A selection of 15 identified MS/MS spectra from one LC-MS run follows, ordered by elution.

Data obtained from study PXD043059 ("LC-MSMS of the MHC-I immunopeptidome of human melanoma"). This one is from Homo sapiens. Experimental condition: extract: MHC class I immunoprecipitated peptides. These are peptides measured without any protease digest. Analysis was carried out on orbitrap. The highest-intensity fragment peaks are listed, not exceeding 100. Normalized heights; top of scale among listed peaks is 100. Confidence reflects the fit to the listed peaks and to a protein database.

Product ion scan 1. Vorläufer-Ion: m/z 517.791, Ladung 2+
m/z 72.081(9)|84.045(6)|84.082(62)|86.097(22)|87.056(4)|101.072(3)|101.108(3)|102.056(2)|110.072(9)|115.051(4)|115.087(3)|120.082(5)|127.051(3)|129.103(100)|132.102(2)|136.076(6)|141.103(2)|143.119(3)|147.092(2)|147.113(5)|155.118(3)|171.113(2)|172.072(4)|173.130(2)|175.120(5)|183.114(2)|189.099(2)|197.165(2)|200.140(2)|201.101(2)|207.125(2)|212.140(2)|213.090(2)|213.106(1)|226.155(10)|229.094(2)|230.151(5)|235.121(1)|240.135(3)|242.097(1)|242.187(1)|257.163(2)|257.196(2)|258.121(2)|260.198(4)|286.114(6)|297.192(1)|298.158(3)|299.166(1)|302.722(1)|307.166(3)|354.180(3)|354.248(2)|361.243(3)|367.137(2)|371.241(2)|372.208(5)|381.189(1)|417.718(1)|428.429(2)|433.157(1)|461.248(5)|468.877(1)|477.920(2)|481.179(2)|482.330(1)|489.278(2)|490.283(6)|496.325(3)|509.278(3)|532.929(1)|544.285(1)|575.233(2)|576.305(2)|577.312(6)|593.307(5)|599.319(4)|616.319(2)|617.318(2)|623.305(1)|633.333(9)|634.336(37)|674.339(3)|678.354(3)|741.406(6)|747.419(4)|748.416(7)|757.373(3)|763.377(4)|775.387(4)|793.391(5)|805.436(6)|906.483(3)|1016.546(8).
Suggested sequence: KLDSTETKI, fairly high
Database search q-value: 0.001
Order not shown by the fragments: D3-T5
Peak identities: y1 = 132.102, y2 = 260.198, y3 = 361.243, y4 = 490.283, y7 = 793.391, y8 = 906.483, b2 = 242.187, b6 = 674.339, b7 = 775.387, b7-H2O = 757.373, a1 = 101.108, p-NH3^2+ = 509.278, imm E-H2O = 84.045, imm K-NH3 = 84.082, imm L/I = 86.097, imm E = 102.056

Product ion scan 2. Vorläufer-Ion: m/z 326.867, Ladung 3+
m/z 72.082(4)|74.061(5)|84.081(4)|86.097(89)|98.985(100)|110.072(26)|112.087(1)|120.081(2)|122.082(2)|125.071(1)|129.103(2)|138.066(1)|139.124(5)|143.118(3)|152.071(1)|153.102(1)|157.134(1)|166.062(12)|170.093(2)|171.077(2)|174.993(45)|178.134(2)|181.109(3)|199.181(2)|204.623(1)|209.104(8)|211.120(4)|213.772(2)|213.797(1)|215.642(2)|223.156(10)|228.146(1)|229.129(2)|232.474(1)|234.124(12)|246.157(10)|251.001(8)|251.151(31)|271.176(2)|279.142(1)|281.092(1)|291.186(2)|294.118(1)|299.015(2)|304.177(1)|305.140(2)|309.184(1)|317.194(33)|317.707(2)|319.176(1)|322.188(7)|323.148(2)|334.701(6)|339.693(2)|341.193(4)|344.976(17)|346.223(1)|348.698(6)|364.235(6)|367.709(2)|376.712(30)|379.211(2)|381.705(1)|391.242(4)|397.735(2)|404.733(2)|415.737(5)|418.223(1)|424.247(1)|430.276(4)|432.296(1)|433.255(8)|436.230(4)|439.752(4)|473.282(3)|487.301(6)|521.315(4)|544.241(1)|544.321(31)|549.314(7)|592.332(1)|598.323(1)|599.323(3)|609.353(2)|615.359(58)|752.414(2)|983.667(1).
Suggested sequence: LLHAGGLARA, high
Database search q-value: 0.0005
Order not shown by the fragments: R9-A10
Peak identities: y2 = 246.157, y3 = 317.194, y4 = 430.276, y4^2+ = 215.642, y5 = 487.301, y6 = 544.321, y7 = 615.359, y8 = 752.414, y8^2+ = 376.712, y9^2+ = 433.255, b3 = 364.235, b6 = 549.314, y2-H2O = 228.146, y2-NH3 = 229.129, b3-H2O = 346.223, a2 = 199.181, internal HA-CO = 181.109, internal HA = 209.104, internal LH-CO = 223.156, internal LH = 251.151, internal LHA = 322.188, internal HAGG = 323.148, internal LHAG = 379.211, imm L/I = 86.097, imm H = 110.072, imm R-NH3 = 112.087

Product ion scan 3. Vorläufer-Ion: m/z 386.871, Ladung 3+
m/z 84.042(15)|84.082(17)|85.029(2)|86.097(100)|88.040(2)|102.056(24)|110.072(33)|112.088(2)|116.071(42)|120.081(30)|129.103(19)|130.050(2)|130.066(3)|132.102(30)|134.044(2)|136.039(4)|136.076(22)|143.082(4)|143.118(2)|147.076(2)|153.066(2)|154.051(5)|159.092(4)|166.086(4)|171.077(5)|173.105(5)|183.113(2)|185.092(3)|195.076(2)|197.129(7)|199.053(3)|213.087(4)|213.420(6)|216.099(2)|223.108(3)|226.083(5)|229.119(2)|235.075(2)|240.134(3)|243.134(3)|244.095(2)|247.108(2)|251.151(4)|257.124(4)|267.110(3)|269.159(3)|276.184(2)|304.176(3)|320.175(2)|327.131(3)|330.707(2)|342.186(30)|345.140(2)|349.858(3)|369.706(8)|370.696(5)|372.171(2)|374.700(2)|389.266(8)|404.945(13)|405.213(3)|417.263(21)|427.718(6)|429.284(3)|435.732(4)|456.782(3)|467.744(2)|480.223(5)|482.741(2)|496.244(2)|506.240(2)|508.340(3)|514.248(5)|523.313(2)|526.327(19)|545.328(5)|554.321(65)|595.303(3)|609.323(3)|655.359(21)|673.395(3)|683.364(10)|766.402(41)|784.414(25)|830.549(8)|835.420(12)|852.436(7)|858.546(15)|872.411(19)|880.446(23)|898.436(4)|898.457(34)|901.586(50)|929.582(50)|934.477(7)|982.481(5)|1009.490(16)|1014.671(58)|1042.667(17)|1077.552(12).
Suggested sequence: RFLHETNEI, high
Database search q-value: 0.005
Order not shown by the fragments: R1-F2
Peak identities: y1 = 132.102, b2 = 304.176, b3 = 417.263, b4 = 554.321, b5 = 683.364, b5^2+ = 342.186, b6 = 784.414, b7 = 898.457, b8^2+ = 514.248, y2-H2O = 243.134, b6-H2O = 766.402, b7-H2O = 880.446, b8-H2O = 1009.490, a2 = 276.184, a3 = 389.266, a4 = 526.327, internal TN = 216.099, internal NE-H2O = 226.083, internal NE = 244.095, internal LH = 251.151, internal HE = 267.110, internal ETN-H2O = 327.131, internal ETN = 345.140, imm L/I = 86.097, imm E = 102.056, imm H = 110.072, imm R-NH3 = 112.088, imm F = 120.081

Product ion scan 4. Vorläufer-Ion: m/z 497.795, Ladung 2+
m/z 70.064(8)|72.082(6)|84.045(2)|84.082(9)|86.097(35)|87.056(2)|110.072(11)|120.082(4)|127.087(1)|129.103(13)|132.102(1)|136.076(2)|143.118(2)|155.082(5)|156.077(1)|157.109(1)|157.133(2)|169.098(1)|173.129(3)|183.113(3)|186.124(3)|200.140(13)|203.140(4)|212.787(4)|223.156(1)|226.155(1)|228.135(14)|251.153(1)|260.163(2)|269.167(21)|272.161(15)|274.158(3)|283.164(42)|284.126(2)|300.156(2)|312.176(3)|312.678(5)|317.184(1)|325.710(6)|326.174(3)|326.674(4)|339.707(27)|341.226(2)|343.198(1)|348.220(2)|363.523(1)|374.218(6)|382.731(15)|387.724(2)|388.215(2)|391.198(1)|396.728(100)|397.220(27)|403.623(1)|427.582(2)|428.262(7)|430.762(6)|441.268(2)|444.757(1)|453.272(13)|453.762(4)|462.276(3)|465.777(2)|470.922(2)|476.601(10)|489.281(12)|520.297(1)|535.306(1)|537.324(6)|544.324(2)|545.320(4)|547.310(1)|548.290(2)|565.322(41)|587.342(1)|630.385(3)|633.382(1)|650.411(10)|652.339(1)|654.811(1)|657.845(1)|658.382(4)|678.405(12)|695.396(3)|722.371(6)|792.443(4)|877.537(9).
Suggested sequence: RLASHLNLA, high
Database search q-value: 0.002
Order not shown by the fragments: R1-A3
Peak identities: y2 = 203.140, y3 = 317.184, b3 = 341.226, b4 = 428.262, b5 = 565.322, b5^2+ = 283.164, b6 = 678.405, b6^2+ = 339.707, b7 = 792.443, b7^2+ = 396.728, b8^2+ = 453.272, y3-NH3 = 300.156, b5-H2O = 547.310, b5-NH3 = 548.290, b5-H2O^2+ = 274.158, b7-H2O^2+ = 387.724, b7-NH3^2+ = 388.215, b8-NH3^2+ = 444.757, a5 = 537.324, a6 = 650.411, p-NH3^2+ = 489.281, internal LN-CO = 200.140, internal HL-CO = 223.156, internal LN = 228.135, internal HL = 251.153, internal LAS = 272.161, imm L/I = 86.097, imm N = 87.056, imm H = 110.072

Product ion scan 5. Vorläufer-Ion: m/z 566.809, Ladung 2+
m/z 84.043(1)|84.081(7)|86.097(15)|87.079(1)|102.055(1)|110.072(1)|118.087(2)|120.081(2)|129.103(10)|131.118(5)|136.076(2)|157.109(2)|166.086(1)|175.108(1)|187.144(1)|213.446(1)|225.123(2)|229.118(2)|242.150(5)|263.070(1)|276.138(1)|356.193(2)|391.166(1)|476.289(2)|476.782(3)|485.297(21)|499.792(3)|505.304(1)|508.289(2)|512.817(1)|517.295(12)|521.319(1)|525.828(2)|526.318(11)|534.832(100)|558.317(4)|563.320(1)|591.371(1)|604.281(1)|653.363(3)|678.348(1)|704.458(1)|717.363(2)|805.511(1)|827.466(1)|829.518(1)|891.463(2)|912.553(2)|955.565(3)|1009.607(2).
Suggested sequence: LQNVDM(ox)KIGV, fairly high
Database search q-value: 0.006
Order not shown by the fragments: L1-Q2, M6-I8
Peak identities: y1 = 118.087, y2 = 175.108, y5 = 563.320, y6 = 678.348, y8 = 891.463, b2 = 242.150, b3 = 356.193, y8-CH4SO = 827.466, b2-NH3 = 225.123, imm Q-NH3 = 84.043, imm K-NH3 = 84.081, imm L/I = 86.097

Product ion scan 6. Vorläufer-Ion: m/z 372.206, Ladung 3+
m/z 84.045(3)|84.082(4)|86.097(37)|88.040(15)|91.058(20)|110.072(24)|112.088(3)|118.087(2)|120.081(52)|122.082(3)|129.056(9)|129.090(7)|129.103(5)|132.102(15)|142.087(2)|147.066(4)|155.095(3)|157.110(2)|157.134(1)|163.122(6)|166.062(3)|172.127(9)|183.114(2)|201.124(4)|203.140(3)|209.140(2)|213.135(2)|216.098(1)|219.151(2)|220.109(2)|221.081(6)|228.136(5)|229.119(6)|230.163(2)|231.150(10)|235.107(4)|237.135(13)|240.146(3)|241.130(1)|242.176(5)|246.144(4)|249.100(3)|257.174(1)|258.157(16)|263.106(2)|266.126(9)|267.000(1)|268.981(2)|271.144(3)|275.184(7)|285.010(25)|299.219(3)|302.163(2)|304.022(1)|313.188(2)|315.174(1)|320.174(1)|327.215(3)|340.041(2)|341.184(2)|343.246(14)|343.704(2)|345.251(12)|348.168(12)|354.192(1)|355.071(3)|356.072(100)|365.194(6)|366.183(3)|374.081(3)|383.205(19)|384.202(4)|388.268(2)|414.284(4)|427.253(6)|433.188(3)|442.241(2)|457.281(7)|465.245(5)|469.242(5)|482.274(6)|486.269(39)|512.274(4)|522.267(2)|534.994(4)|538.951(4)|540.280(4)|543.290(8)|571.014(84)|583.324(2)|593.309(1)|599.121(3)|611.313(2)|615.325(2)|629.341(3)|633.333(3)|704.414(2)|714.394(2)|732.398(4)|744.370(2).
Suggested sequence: RTIDFVHQV, high
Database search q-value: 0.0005
Order not shown by the fragments: none
Peak identities: y1 = 118.087, y2 = 246.144, y3 = 383.205, y4 = 482.274, y5 = 629.341, y5^2+ = 315.174, y6 = 744.370, y8^3+ = 320.174, b2 = 258.157, b4 = 486.269, b5 = 633.333, y2-H2O = 228.136, y2-NH3 = 229.119, y3-H2O = 365.194, y4-NH3 = 465.245, b2-H2O = 240.146, b2-NH3 = 241.130, b4-NH3 = 469.242, b5-H2O = 615.325, b6-H2O = 714.394, a2 = 230.163, a3 = 343.246, internal FVH = 384.202, imm Q-NH3 = 84.045, imm L/I = 86.097, imm D = 88.040, imm H = 110.072, imm R-NH3 = 112.088, imm F = 120.081

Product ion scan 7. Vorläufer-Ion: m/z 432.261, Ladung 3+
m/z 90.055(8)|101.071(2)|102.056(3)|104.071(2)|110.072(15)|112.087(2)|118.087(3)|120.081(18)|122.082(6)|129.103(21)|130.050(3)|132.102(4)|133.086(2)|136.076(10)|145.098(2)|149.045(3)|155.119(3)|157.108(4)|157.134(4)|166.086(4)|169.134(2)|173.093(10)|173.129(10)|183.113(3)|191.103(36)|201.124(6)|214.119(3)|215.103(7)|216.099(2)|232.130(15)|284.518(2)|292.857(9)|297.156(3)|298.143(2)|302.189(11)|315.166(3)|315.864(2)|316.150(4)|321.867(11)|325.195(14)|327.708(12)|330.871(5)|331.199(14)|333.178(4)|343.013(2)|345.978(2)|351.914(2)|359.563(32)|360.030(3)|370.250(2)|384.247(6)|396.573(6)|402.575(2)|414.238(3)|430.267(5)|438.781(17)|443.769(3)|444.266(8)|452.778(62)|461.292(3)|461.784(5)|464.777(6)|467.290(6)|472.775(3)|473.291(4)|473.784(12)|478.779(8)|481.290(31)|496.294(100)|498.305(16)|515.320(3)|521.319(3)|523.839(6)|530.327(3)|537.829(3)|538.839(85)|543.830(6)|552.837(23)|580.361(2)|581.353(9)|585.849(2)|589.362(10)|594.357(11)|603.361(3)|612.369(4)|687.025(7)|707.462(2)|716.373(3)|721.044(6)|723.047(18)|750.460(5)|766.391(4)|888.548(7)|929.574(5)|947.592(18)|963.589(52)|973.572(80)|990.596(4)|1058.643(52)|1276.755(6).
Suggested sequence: RLLDRIHSITA, high
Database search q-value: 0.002
Order not shown by the fragments: R1-D4
Peak identities: y1 = 90.055, y2 = 191.103, b4 = 498.305, b5^2+ = 327.708, b6^2+ = 384.247, b7^2+ = 452.778, b8^2+ = 496.294, b9^2+ = 552.837, b10^2+ = 603.361, y2-H2O = 173.093, b6-NH3 = 750.460, b7-H2O^2+ = 443.769, b7-NH3^2+ = 444.266, b8-H2O = 973.572, b9-H2O^2+ = 543.830, b10-H2O^2+ = 594.357, imm H = 110.072, imm R-NH3 = 112.087

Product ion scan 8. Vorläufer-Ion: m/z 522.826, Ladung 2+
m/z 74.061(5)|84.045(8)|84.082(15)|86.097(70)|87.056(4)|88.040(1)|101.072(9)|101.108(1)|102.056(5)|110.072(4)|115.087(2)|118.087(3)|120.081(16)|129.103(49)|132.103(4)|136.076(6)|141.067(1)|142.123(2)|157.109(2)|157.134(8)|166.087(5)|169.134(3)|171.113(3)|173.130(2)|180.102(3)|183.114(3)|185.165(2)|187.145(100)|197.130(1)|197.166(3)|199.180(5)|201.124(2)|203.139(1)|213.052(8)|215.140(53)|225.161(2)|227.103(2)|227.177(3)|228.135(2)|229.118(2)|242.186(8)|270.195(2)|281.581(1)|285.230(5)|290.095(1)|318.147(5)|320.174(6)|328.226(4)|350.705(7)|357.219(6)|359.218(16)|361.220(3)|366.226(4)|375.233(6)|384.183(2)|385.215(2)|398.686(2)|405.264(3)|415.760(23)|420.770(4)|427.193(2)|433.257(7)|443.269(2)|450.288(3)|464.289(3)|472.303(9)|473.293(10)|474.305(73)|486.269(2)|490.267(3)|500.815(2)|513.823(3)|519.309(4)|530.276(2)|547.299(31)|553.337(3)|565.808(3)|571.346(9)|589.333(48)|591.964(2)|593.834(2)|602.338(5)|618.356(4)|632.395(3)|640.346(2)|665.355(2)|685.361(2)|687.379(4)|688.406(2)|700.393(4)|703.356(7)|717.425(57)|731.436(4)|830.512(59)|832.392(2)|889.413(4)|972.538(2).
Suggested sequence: TLLKDIRSV, high
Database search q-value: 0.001
Order not shown by the fragments: none
Peak identities: y1 = 118.087, y3 = 361.220, y4 = 474.305, y5 = 589.333, y6 = 717.425, y6^2+ = 359.218, y7 = 830.512, y7^2+ = 415.760, y8^2+ = 472.303, b2 = 215.140, b3 = 328.226, b5 = 571.346, b7^2+ = 420.770, b8^2+ = 464.289, y6-NH3^2+ = 350.705, b2-H2O = 197.130, b5-H2O = 553.337, a1 = 74.061, a2 = 187.145, p-H2O^2+ = 513.823, internal LL-CO = 199.180, internal DI-CO = 201.124, internal LL = 227.177, internal DI = 229.118, internal LK = 242.186, internal IR = 270.195, imm K-NH3 = 84.082, imm L/I = 86.097, imm D = 88.040, imm K = 101.108

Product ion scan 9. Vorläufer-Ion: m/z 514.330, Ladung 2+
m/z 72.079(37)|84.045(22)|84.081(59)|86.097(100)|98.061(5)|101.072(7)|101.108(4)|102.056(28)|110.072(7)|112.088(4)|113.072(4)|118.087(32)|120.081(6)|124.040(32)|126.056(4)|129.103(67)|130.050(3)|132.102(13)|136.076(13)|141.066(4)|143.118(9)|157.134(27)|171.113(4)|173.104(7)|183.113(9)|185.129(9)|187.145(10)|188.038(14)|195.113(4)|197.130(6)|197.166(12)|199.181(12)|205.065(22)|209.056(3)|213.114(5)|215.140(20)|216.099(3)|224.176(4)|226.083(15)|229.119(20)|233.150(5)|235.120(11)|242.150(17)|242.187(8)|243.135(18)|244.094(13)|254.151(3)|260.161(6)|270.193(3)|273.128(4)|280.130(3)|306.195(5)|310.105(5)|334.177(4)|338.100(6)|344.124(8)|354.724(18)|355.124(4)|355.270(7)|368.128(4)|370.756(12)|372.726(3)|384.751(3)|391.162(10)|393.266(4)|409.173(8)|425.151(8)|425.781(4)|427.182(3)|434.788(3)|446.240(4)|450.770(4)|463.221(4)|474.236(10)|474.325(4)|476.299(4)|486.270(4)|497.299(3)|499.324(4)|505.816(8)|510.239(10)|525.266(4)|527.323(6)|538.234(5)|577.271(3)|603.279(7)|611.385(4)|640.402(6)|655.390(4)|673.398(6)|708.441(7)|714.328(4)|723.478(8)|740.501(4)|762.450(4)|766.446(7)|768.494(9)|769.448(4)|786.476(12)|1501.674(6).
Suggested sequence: KLLKDGIQL, fairly high
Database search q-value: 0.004
Order not shown by the fragments: K1-L2, K4-I7
Peak identities: y1 = 132.102, y2 = 260.161, y6 = 673.398, y7 = 786.476, b2 = 242.187, b3 = 355.270, b7 = 768.494, b7^2+ = 384.751, y2-H2O = 242.150, y2-NH3 = 243.135, y6-H2O = 655.390, y7-NH3 = 769.448, b2-H2O = 224.176, a1 = 101.108, a7 = 740.501, p-NH3^2+ = 505.816, imm Q-NH3 = 84.045, imm K-NH3 = 84.081, imm L/I = 86.097, imm Q = 101.072

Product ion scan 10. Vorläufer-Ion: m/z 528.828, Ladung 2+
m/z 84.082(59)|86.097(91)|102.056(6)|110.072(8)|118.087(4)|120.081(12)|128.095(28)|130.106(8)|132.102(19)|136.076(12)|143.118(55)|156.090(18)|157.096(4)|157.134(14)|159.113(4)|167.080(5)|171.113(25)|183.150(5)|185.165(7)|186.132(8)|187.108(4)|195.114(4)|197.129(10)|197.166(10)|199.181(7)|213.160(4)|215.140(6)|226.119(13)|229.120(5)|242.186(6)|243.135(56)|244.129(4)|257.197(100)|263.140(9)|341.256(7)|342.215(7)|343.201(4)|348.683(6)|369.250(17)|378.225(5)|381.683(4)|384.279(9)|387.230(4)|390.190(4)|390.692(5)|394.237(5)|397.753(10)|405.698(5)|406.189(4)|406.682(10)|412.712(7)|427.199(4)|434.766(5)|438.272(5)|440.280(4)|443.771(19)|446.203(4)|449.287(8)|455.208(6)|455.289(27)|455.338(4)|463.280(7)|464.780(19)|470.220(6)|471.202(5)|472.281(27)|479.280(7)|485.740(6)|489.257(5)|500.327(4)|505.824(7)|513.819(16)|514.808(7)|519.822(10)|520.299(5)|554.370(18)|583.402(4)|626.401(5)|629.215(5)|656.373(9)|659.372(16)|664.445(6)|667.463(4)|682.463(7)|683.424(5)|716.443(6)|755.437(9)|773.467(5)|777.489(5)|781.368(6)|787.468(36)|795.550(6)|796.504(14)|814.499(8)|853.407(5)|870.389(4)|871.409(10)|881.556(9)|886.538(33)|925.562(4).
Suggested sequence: GLVKRLEEL, high
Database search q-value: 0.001
Order not shown by the fragments: G1-L2
Peak identities: y1 = 132.102, y3 = 390.190, y5 = 659.372, y6 = 787.468, y6^2+ = 394.237, y7 = 886.538, y7^2+ = 443.771, b2 = 171.113, b5 = 554.370, b6 = 667.463, b7 = 796.504, b8^2+ = 463.280, y2-H2O = 243.135, y7-H2O^2+ = 434.766, a2 = 143.118, a3 = 242.186, p-H2O^2+ = 519.822, internal LVK = 341.256, imm K-NH3 = 84.082, imm L/I = 86.097, imm E = 102.056

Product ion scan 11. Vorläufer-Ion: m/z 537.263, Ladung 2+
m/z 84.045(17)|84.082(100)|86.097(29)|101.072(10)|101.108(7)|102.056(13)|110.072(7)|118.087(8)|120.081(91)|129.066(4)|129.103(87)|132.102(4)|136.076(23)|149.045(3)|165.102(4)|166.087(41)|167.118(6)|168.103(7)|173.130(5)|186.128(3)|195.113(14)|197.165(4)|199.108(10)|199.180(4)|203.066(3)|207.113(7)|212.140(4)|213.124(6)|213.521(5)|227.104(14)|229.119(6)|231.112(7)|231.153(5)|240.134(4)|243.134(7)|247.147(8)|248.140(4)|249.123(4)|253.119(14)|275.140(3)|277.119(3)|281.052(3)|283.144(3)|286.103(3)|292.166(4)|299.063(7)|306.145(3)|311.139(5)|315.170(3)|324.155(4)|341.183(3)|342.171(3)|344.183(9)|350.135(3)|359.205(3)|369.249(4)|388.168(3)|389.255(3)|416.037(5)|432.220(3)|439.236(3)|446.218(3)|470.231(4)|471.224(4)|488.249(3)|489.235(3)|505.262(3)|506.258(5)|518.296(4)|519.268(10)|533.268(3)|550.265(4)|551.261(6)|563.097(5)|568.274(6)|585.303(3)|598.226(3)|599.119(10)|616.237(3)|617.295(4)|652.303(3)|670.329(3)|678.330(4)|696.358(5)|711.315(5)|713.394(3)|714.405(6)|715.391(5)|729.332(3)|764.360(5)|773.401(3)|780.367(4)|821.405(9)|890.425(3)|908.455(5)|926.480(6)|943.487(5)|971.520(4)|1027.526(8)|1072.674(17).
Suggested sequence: KFLESTDSF, fairly high
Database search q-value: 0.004
Order not shown by the fragments: K1-L3, S5-D7
Peak identities: y1 = 166.087, y2 = 253.119, b3 = 389.255, b4 = 518.296, b7 = 821.405, y3-H2O = 350.135, b8-H2O = 890.425, a1 = 101.108, imm E-H2O = 84.045, imm K-NH3 = 84.082, imm L/I = 86.097, imm E = 102.056, imm F = 120.081

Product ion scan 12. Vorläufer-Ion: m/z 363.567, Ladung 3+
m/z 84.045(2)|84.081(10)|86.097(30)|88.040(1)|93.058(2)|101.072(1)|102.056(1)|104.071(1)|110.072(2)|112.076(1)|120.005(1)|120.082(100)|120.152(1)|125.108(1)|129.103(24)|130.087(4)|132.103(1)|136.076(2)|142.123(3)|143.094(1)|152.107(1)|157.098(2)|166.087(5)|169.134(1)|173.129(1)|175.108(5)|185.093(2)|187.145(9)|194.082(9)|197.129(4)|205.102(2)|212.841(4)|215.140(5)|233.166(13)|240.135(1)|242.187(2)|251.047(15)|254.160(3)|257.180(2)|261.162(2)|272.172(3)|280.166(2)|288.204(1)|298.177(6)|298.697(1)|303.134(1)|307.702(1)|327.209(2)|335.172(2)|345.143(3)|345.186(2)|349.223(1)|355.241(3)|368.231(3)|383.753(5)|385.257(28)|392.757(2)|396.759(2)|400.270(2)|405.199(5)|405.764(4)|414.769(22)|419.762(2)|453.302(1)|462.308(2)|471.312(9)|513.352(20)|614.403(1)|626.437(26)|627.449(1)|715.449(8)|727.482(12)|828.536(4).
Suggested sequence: FLTTLKPRL, high
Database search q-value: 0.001
Order not shown by the fragments: none
Peak identities: y1 = 132.103, y2 = 288.204, y3 = 385.257, y4 = 513.352, y4^2+ = 257.180, y5 = 626.437, y6 = 727.482, y7 = 828.536, y7^2+ = 414.769, y8^2+ = 471.312, b2 = 261.162, y3-NH3 = 368.231, y6-H2O^2+ = 355.241, y7-H2O^2+ = 405.764, y8-H2O^2+ = 462.308, a2 = 233.166, internal LT-CO = 187.145, internal LT-H2O = 197.129, internal LT = 215.140, internal LK = 242.187, internal PR = 254.160, imm K-NH3 = 84.081, imm L/I = 86.097, imm F = 120.082

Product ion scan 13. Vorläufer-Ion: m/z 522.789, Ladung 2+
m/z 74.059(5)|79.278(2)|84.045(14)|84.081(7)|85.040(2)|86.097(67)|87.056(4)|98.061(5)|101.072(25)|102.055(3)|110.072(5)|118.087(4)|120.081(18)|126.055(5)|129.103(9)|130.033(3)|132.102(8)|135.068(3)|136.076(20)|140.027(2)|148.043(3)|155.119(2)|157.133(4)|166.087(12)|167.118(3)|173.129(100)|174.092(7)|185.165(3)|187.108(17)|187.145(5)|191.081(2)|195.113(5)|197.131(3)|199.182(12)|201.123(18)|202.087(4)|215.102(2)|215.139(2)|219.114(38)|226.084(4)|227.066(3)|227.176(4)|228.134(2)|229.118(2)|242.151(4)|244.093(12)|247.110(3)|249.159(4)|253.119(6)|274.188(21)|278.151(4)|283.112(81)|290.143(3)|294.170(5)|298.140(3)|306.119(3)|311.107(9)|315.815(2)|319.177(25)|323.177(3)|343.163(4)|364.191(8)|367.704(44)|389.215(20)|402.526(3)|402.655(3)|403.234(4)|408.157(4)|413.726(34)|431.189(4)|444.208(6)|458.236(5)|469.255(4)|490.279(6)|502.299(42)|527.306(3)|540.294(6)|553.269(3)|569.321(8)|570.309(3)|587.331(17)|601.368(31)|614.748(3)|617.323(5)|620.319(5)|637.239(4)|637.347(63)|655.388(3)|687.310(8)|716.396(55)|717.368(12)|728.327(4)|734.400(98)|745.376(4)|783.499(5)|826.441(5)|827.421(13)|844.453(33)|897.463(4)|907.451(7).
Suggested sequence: SLQDVIDRV, high
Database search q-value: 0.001
Order not shown by the fragments: S1-L2
Peak identities: y1 = 118.087, y2 = 274.188, y3 = 389.215, y4 = 502.299, y5 = 601.368, y6 = 716.396, y7 = 844.453, b2 = 201.123, b4 = 444.208, y7-H2O = 826.441, y7-NH3 = 827.421, y7-H2O^2+ = 413.726, a2 = 173.129, internal QDV = 343.163, imm Q-NH3 = 84.045, imm L/I = 86.097, imm Q = 101.072

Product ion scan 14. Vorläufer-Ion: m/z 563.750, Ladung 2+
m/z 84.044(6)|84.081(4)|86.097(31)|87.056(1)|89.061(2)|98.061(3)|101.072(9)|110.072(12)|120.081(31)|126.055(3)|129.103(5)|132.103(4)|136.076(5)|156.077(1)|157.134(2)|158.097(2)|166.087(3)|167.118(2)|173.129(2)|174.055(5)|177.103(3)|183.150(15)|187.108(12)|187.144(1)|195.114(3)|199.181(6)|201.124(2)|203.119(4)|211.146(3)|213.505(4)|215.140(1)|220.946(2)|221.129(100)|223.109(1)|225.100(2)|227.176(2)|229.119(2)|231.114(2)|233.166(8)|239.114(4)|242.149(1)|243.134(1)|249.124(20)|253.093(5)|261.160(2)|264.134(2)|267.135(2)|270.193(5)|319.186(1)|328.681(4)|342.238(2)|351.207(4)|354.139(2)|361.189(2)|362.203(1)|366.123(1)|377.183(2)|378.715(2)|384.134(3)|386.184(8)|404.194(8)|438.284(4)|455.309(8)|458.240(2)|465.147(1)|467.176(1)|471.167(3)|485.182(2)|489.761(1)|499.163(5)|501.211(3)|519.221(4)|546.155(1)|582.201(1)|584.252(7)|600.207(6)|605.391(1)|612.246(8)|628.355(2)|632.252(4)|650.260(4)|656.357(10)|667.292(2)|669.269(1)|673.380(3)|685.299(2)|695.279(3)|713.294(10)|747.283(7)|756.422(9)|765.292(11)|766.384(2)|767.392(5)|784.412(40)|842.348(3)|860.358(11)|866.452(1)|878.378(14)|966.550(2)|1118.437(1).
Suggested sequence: TFLDMDHTF, high
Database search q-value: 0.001
Order not shown by the fragments: T1-F2
Peak identities: y1 = 166.087, y2 = 267.135, y3 = 404.194, y4 = 519.221, y5 = 650.260, y6 = 765.292, y7 = 878.378, b2 = 249.124, b3 = 362.203, b7 = 860.358, y3-H2O = 386.184, y4-H2O = 501.211, y5-H2O = 632.252, y6-H2O = 747.283, b2-H2O = 231.114, b7-H2O = 842.348, a2 = 221.129, internal LD-CO = 201.124, internal DH-CO = 225.100, internal LD = 229.119, internal FL-CO = 233.166, internal HT = 239.114, internal DH = 253.093, internal FL = 261.160, internal DHT = 354.139, internal MDH = 384.134, internal MDHT = 485.182, internal DMDH = 499.163, imm L/I = 86.097, imm H = 110.072, imm F = 120.081

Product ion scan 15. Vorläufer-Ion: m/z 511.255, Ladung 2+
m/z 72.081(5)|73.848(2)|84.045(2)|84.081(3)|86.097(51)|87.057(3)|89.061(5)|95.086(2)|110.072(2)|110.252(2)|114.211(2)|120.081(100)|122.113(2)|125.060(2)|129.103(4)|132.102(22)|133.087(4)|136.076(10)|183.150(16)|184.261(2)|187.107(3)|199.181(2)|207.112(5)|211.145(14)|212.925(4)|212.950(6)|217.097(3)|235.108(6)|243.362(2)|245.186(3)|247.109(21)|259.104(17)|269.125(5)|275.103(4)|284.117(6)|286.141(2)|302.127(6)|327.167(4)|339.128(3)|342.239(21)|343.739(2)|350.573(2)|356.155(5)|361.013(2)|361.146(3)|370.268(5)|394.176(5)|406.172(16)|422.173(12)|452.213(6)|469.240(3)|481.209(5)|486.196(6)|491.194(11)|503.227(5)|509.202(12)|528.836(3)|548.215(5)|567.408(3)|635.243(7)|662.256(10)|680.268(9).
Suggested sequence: (pyro)-QYFSGNPLL, high
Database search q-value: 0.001
Order not shown by the fragments: Q1-Y2, G5-N6
Peak identities: y1 = 132.102, y2 = 245.186, y3 = 342.239, b2 = 275.103, b3 = 422.173, b4 = 509.202, b6 = 680.268, b4-H2O = 491.194, b5-H2O = 548.215, b6-H2O = 662.256, a1 = 84.045, a2 = 247.109, a3 = 394.176, a4 = 481.209, internal PL-CO = 183.150, internal FS-CO = 207.112, internal PL = 211.145, internal FS-H2O = 217.097, internal FS = 235.108, internal SGN = 259.104, internal GNP = 269.125, internal SGNP = 356.155, internal FSGN = 406.172, imm L/I = 86.097, imm N = 87.057, imm F = 120.081, imm Y = 136.076